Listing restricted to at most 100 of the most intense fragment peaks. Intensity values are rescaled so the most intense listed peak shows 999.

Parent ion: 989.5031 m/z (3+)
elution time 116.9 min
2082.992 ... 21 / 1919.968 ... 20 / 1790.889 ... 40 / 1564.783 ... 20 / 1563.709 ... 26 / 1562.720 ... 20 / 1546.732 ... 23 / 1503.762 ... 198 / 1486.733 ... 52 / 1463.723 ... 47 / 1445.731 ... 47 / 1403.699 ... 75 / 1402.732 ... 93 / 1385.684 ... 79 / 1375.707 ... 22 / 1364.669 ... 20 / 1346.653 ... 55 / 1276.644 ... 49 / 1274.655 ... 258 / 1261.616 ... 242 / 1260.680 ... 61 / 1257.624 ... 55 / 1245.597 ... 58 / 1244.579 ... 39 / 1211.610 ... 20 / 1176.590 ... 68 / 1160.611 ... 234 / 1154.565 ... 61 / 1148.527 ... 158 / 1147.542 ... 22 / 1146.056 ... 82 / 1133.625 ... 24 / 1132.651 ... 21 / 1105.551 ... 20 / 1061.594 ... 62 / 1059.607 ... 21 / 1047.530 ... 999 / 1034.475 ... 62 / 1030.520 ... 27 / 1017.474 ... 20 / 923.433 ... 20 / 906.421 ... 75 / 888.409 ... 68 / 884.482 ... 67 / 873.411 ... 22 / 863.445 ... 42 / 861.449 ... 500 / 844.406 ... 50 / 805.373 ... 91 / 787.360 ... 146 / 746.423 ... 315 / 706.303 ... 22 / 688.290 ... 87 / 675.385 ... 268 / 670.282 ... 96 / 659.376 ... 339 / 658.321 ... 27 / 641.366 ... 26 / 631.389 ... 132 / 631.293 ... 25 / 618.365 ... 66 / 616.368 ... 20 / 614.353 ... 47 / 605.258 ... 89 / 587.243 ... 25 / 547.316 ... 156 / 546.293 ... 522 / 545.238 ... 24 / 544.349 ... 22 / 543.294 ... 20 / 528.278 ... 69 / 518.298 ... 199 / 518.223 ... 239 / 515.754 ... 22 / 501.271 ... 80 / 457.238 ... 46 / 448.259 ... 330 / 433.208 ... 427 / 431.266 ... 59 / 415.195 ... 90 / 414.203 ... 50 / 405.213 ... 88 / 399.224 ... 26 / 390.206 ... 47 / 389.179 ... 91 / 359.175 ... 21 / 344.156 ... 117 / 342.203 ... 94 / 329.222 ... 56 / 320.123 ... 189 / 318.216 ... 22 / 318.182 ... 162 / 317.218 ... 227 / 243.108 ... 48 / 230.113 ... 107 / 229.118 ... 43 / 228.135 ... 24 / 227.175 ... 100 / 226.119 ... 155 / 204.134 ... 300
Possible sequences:
1. ILDGFLPQYESTVTQNLWDAGAVMLGK: firm
Modified residues: none; Theoretical neutral mass: 2965.4895 Da; Matched intensity: 73%; Backbone bonds with an ion: 20 of 26; Source protein: Glutamyl-tRNA(Gln) amidotransferase subunit A (gatA, A1AZJ4); Organism: Paracoccus denitrificans; Neutral mass: 2965.487 Da
Annotated peaks: y2 (204.134) | internal PQ (226.119) | b2 (227.175) | internal NL (228.135) | internal LD (229.118) | internal TQ (230.113) | internal QN (243.108) | y3 (317.218) | internal GFL (318.182) | internal DGF (320.123) | b3 (342.203) | internal TQN (344.156) | internal GAVM (359.175) | internal PQY (389.179) | b4 (399.224) | internal LWD (415.195) | internal LDGF (433.208) | y4 (448.259) | internal TQNL (457.238) | y10-17(2+) (515.754) | internal PQYE (518.223) | a5 (518.298) | b5-18 (528.278) | b5 (546.293) | internal PQYES (605.258) | y6 (618.365) | b6-18 (641.366) | b6 (659.376) | y7 (675.385) | internal PQYEST (706.303) | y8 (746.423) | y9 (861.449) | b8 (884.482) | b9-17 (1030.520) | y10 (1047.530) | y21-17(2+) (1146.056) | y21(2+) (1154.565) | y11 (1160.611) | b10 (1176.590) | y12-17 (1257.624) | y12 (1274.655) | b12-18 (1346.653) | b12 (1364.669) | y13-17 (1385.684) | b13-18 (1445.731) | y14-17 (1486.733) | y14 (1503.762) | b14 (1564.783) | b17 (1919.968)

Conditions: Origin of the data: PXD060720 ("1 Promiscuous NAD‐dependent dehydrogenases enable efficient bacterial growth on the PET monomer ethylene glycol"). Species sampled: Paracoccus denitrificans SD1. Recorded for this sample: material: cells. Enzyme used for proteolysis: trypsin. Fragmentation: HCD; instrument: Orbitrap Exploris 480.